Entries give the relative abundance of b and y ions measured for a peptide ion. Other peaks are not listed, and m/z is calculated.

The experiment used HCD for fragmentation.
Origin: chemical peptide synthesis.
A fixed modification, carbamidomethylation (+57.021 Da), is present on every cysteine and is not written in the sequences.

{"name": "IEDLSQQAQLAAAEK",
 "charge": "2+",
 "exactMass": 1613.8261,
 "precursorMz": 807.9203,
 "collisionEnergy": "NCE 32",
 "m_z": [147.113,243.134,276.155,347.193,358.161,418.230,465.256,471.245,489.267,529.285,558.277,572.801,602.351,629.344,686.336,730.409,801.446,814.394,885.431,929.505,1013.490,1057.564,1126.574,1144.596,1197.611,1257.680,1339.685,1372.707,1501.749],
 "I": [9,35,10,21,100,30,1,7,31,2,5,1,23,1,3,19,44,3,3,31,2,20,4,48,1,7,1,15,2],
 "ann": ["y1","b2","y2","y3","b3","y4","y9++","b4","y5","y10++","b5","y11++","y6","y12++","b6","y7","y8","b7","b8","y9","b9","y10","b10","y11","b11","y12","b13","y13","y14"]}

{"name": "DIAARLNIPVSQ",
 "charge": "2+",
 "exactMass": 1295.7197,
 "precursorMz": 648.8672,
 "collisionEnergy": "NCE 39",
 "m_z": [147.076,229.118,234.108,300.155,320.692,333.177,371.193,377.714,430.230,434.256,482.782,499.293,527.294,543.314,640.378,754.421,867.505,926.542,964.557,997.579,1063.626,1068.616,1150.658],
 "I": [44,11,100,7,1,3,3,2,29,1,1,2,11,1,4,44,30,1,3,2,9,5,2],
 "ann": ["y1","b2","y2","b3","b6++","y3","b4","b7++","y4","b8++","b9++","y9++","b5","y5","b6","b7","b8","y8","b9","y9","b10","y10","b11"]}

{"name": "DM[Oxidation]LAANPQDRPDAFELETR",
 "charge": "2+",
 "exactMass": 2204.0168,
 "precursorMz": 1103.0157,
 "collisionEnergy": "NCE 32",
 "m_z": [175.119,263.070,276.167,376.154,405.209,447.191,518.293,617.315,632.271,647.336,674.828,787.384,794.404,844.405,865.441,879.924,915.442,971.984,980.468,1045.502,1077.521,1128.510,1233.622,1340.590,1348.649,1558.695,1929.865],
 "I": [18,11,65,11,4,10,24,100,5,3,3,23,7,4,90,3,4,11,3,33,27,2,25,13,2,3,2],
 "ann": ["y1","b2","y2","b3","y3","b4","y4","y10++","b6","y5","y11++","y13++","y6","y14++","y7","y15++","y16++","y17++","y8","y18++","y9","b10","y10","b12","y11","b14","b17"]}

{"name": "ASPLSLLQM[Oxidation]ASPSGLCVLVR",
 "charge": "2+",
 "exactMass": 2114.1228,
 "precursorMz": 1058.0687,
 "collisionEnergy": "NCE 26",
 "m_z": [175.119,256.129,274.187,369.213,387.271,456.245,486.340,569.329,646.370,682.413,717.366,759.455,773.908,810.472,816.476,830.450,873.966,903.508,957.507,979.034,1000.561,1022.550,1028.544,1087.593,1115.577,1158.630,1299.661,1305.665,1356.683,1433.724,1469.767,1546.808,1629.797,1659.892,1728.866,1746.924,1941.018],
 "I": [19,2,9,4,15,5,5,15,16,24,3,3,2,13,8,3,6,3,24,66,100,1,23,52,30,31,2,26,1,29,4,12,1,3,1,2,1],
 "ann": ["y1","b3","y2","b4","y3","b5","y4","b6","y5","b7","y13++","y6","y14++","b8","y7","y15++","y16++","y8","b9","y18++","y9","y19++","b10","y10","b11","y11","b13","y12","b14","y13","b15","y14","b16","y15","b17","y16","b19"]}